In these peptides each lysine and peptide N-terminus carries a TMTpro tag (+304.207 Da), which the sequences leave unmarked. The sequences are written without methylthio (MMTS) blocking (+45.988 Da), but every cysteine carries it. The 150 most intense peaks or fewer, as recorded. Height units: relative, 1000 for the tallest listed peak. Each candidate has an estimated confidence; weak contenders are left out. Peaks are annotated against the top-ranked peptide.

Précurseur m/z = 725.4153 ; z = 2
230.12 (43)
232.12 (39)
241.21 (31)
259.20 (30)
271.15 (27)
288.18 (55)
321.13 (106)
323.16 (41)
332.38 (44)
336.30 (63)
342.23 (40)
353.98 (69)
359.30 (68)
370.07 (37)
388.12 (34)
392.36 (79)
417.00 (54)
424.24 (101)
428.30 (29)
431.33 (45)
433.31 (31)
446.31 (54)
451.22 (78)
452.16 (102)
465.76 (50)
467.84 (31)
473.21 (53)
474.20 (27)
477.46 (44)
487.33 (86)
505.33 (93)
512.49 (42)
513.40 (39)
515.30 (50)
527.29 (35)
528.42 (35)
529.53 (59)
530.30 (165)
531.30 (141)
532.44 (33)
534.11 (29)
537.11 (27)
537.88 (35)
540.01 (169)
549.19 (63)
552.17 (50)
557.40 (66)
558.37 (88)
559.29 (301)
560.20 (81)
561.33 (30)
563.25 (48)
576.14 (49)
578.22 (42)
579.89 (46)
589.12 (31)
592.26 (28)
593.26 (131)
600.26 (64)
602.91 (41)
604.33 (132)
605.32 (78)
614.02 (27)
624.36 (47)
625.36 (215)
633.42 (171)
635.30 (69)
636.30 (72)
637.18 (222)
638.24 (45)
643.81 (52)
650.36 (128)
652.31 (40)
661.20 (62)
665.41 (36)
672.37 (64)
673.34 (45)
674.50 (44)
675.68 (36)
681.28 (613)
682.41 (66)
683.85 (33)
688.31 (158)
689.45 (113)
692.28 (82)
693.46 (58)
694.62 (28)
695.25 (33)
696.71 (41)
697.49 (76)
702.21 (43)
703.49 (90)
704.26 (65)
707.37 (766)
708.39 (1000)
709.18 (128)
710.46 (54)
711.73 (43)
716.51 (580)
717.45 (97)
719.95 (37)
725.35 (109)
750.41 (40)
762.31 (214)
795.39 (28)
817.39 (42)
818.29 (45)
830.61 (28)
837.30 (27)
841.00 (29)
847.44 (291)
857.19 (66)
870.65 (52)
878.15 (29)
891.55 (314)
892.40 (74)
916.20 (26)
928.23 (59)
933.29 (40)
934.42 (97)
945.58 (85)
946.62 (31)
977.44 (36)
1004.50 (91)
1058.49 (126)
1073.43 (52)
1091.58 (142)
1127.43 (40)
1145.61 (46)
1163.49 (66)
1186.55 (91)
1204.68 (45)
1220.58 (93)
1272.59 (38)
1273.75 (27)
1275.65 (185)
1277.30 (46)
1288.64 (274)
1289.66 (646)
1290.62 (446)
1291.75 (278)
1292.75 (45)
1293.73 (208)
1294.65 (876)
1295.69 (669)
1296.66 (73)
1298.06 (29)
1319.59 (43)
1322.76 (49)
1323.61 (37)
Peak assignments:
- y4, 446.31
- y5 +L, 559.29
- y6 +E, 688.31
- y7 +E, 817.39
- y8 +Q, 945.58
- y9 +L, 1058.49
- b2 +SL, 505.33
- b3 +Q, 633.42
- b4 +E, 762.31
- b5 +E, 891.55
- b6 +L, 1004.50
- b7 +S, 1091.58
- b8 +L, 1204.68
- b9 +A, 1275.65
- b2-H2O, 487.33
- b8-H2O, 1186.55
- p-H2O++, 716.51
- y5 M+1, 560.20
- b5 M+1, 892.40
- y8 M+1, 946.62
Interpretation: SLQEELSLAR, probability 99%
PTMs: only the fixed ones; Calculated mass: 1448.8159 Da; Precursor mass error: +0.1 ppm; Bond coverage: 9 of 9; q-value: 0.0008; Protein's organism: Homo sapiens; Observed mass: 1448.816 Da; Order not fixed by the main ion series: none

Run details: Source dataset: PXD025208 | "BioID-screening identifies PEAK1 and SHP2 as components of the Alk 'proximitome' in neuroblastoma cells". The biological material was derived from Homo sapiens. Sample conditions: strain: neuroblastoma cell line expressing inducible ALK-BirA*; material: cells; extract: streptavidin pull-down of biotinylated proteins. Proteins were proteolysed with trypsin. The instrument was Orbitrap Fusion Lumos, and the fragmentation method was CID. Fragments were measured at unit resolution, so match them within 0.5 m/z.